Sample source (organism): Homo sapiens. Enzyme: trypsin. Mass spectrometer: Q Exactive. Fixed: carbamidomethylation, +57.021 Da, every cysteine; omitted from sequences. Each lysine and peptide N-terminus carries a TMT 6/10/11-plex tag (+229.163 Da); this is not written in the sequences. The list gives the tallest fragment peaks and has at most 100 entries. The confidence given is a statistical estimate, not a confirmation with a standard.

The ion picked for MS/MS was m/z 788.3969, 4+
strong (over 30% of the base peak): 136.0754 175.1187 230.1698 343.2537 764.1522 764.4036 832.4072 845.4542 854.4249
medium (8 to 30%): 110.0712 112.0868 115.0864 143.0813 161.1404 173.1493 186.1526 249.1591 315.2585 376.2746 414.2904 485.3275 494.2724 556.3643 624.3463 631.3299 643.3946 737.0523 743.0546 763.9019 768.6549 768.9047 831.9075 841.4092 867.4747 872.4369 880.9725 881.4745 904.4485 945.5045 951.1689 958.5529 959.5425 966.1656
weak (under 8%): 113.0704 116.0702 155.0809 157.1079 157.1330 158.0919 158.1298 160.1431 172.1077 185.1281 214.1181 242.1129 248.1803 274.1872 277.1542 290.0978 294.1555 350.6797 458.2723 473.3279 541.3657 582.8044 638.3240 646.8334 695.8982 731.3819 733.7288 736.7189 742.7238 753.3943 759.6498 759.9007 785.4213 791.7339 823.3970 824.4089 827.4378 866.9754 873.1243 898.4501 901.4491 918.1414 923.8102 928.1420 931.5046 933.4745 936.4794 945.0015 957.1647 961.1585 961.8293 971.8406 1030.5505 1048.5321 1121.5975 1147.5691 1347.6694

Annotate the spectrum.
- 175.1187: y1 +R
- 274.1872: y2 +V
- 494.2724: y4 +GY
- 631.3299: y5 +H
- 343.2537: b1 +I
- 414.2904: b2 +A
- 485.3275: b3 +A
- 556.3643: b4 +A
- 643.3946: b5 +S
- 845.4542: b7 +SD
- 1121.5975: b9 +LY
- 695.8982: b11 2+ +LR
- 880.9725: b15 2+
- 945.0015: b16 2+ +Q
- 733.7288: b19 3+ +PGR
- 157.1079: y1-H2O
- 158.0919: y1-NH3
- 350.6797: y6-H3PO4 2+
- 854.4249: y8-H3PO4
- 582.8044: y11-H3PO4 2+
- 646.8334: y12-H3PO4 2+
- 831.9075: y16-H3PO4 2+
- 827.4378: b7-H2O
- 936.4794: b16-NH3 2+
- 315.2585: a1
- 763.9019: precursor-H3PO4 4+
- 214.1181: int AAA
- 242.1129: int PGS
- 290.0978: int SSD
- 110.0712: Imm-H
- 112.0868: Imm-R-NH3
- 136.0754: Imm-Y
- 230.1698: tag ion
- 832.4072: y16-H3PO4 2+ M+1
- 881.4745: b15 2+ M+1
- 945.5045: b16 2+ M+1

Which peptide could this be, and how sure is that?
IAAASSDLYLRPGSEQPGRPGS[Phospho]HGYVR
Certainty: very high
Next best: none close